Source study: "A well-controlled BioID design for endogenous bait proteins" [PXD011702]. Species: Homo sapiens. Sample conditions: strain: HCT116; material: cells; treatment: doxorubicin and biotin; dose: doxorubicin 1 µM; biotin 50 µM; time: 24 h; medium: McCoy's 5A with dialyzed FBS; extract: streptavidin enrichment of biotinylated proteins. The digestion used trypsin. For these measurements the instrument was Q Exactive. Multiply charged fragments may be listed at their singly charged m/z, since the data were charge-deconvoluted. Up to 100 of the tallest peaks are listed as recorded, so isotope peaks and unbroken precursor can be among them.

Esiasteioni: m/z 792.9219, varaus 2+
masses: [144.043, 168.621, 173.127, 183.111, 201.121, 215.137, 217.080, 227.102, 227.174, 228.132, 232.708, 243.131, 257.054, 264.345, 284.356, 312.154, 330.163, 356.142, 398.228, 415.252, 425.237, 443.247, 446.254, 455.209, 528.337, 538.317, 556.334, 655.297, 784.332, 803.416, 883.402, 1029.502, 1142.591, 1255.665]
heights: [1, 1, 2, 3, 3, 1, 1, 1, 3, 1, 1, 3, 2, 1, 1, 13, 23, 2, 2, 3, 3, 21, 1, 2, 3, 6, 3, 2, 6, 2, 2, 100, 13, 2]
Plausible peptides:
1. LSELLPEEVEAEVK (probable)
Intensity explained: 91%; From protein: Nucleolar protein 58 (NOP58, Q9Y2X3); Observed mass: 1583.829 Da
Ions assigned:
173.13 → a2
183.11 → b2-H2O
201.12 → b2
215.14 → internal EL-CO
217.08 → internal SE
227.10 → internal PE
227.17 → internal LL
243.13 → internal EL
312.15 → b3-H2O
330.16 → b3
356.14 → internal PEE
415.25 → a4
425.24 → b4-H2O
443.25 → b4
446.25 → y4
455.21 → internal PEEV
528.34 → a5
538.32 → b5-H2O
556.33 → b5
803.42 → y7
1029.50 → y9
1142.59 → y10
1255.67 → y11